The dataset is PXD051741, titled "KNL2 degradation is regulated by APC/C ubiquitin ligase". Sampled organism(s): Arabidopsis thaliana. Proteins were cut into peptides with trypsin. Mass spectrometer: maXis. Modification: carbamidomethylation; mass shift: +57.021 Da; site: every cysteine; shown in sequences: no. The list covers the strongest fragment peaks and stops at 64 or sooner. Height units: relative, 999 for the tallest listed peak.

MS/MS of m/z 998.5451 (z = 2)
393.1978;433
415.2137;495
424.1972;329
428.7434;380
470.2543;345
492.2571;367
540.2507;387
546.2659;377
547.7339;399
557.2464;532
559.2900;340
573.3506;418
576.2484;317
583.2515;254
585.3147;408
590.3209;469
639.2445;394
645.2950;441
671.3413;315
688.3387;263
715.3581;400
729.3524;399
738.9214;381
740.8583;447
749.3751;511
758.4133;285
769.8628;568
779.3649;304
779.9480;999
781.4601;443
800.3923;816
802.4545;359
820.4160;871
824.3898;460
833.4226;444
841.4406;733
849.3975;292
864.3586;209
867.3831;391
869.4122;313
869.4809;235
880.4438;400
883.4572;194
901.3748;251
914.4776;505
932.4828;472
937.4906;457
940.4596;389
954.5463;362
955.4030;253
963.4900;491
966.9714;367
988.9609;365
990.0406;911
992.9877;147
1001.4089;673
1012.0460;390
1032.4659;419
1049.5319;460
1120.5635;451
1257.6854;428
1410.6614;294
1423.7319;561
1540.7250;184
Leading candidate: ENLIEELLKEPDELAIK (confidence 45%)
Neutral mass: 1995.076 Da
Peak labels:
m/z 573.3506: y5
m/z 914.4776: y8
m/z 470.2543: b4
m/z 841.4406: b7
m/z 1423.7319: b12
m/z 833.4226: b14^2+
m/z 824.3898: b7-NH3
m/z 937.4906: b8-NH3
m/z 990.0406: parent-NH3^2+